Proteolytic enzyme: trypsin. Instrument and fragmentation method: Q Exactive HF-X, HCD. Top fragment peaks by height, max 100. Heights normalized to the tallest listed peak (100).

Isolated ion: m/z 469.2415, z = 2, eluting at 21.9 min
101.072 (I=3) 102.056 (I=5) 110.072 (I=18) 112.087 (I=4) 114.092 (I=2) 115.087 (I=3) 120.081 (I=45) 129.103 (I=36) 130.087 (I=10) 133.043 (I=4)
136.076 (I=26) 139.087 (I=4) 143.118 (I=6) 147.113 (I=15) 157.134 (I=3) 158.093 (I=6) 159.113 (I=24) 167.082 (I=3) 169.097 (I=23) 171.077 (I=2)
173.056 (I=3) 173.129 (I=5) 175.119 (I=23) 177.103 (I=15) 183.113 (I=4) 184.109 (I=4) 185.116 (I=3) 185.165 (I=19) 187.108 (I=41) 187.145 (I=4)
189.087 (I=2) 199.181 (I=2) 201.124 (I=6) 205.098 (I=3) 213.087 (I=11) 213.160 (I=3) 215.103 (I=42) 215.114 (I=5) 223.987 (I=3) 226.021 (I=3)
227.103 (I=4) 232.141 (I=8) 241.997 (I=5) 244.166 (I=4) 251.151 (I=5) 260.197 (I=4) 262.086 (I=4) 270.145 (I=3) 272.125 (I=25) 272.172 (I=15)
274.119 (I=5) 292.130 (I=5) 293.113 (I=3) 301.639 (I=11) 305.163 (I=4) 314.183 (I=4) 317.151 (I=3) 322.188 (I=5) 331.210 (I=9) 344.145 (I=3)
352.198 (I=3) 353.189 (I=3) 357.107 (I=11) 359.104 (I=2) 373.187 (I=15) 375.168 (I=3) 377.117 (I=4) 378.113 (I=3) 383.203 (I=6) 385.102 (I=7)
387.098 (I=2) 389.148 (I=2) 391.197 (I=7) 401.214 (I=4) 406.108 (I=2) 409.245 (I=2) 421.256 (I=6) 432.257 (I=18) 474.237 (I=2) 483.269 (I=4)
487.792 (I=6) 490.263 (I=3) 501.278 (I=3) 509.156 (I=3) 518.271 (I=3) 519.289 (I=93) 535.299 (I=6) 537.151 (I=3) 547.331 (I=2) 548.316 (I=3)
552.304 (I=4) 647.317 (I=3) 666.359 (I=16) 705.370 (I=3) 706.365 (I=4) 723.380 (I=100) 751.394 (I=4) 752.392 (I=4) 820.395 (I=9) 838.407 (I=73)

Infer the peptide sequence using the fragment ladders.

Neutral mass 936.468 Da (precursor m/z 469.2415, 2+).

From the C-terminus, the y series, with water plus one proton (19.018) as its origin:
y1 175.119: +156.101 = R
y2 232.141: +57.022 = G
y3 331.210: +99.069 = V
y4 432.257: +101.047 = T
y5 519.289: +87.032 = S
y6 666.359: +147.070 = F
y7 723.380: +57.021 = G
y8 838.407: +115.027 = D
Gap from the last y ion to MH+: 99.07 = V

b series, reading in from the N-terminus, initial value a proton (1.007):
b2 215.103: +214.096 = possibly D + V
b3 272.125: +57.022 = G

Assigned peptide VDGFSTVGR, theoretical mass 936.466 Da.

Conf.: confident
Peak annotations:
ion	m/z
y1	175.119
y2	232.141
y3	331.210
y4	432.257
y5	519.289
y6	666.359
y7	723.380
y8	838.407
b2	215.103
b3	272.125
y1-NH3	158.093
y2-NH3	215.114
y3-NH3	314.183
y5-H2O	501.278
y7-H2O	705.370
y7-H2O 2+	353.189
y8-H2O	820.395
a2	187.108
int ST-H2O	171.077
int DG	173.056
int TV-CO	173.129
int GF-CO	177.103
int TV-H2O	183.113
int ST	189.087
int TV	201.124
int GF	205.098
int GFS-H2O	274.119
int GFS	292.130
R-NH3 immonium	112.087
F immonium	120.081